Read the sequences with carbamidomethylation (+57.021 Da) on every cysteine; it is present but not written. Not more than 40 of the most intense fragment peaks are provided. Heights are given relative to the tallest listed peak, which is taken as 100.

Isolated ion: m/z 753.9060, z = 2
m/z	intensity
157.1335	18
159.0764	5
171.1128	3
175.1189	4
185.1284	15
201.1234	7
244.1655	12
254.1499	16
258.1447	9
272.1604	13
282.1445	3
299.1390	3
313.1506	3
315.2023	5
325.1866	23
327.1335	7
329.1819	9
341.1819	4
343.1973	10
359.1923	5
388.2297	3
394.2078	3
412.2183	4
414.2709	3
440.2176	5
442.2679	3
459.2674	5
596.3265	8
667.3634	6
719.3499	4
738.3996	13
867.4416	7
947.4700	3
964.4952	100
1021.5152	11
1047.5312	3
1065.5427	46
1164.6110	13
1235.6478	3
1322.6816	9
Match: AISAVTPEAAHAAAAR (0.99)
Modified residues: none | Molecular formula: C64H107N21O21 | Explained intensity: 87% | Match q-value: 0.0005 | Neutral mass: 1505.797 Da | Residues the ladder does not order: A1-I2
Annotation:
157.1335	a2
159.0764	internal SA
171.1128	internal AV
175.1189	y1
185.1284	b2
201.1234	internal IS
244.1655	a3
254.1499	b3-18
258.1447	internal SAV
272.1604	b3
315.2023	a4
325.1866	b4-18
343.1973	b4
359.1923	internal SAVT
388.2297	y4
414.2709	a5
442.2679	b5
459.2674	y5
596.3265	y6
667.3634	y7
738.3996	y8
867.4416	y9
947.4700	y10-17
964.4952	y10
1047.5312	y11-18
1065.5427	y11
1164.6110	y12
1235.6478	y13
1322.6816	y14

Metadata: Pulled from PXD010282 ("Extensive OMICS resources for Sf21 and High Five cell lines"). The study covers Spodoptera frugiperda and Trichoplusia ni. Conditions of this sample: strain: Sf21; material: cells; extract: tryptic peptides, high pH reversed-phase prefractionated; method: MaxQuant Andromeda peak list, HCD FTMS. Peptides were generated by digestion with trypsin. These are deconvoluted peaks, so an ion of higher charge, the precursor included, can appear at its 1+ m/z.